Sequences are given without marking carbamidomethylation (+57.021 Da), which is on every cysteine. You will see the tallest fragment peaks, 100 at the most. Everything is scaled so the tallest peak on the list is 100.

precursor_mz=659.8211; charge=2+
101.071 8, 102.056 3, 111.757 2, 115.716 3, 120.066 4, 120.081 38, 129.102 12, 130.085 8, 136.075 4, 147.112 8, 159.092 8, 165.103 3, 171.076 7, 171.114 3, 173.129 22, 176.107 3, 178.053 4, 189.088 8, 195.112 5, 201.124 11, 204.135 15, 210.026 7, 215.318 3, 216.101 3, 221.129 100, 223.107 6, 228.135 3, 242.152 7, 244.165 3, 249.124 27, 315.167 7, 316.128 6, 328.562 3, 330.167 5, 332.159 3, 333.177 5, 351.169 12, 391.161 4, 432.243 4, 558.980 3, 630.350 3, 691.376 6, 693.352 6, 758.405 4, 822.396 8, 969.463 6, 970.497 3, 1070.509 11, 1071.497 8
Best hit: TFTFENFVEGK (99%)
Elemental formula: C62H87N13O19
Precursor error: +2.7 ppm
Residues whose order the peaks leave open: T1-F2, N6-F7
Annotation:
  102.056 immonium E
  120.081 immonium F
  129.102 y1-H2O
  130.085 y1-NH3
  147.112 y1
  204.135 y2
  221.129 a2
  249.124 b2
  315.167 y3-H2O
  332.159 b3-H2O
  333.177 y3
  391.161 internal-FEN
  432.243 y4
  693.352 y6
  822.396 y7
  969.463 y8
  1070.509 y9

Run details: Digested with trypsin. Instrument: Orbitrap Fusion. Fragment peaks have been charge-reduced to 1+ wherever their charge could be determined.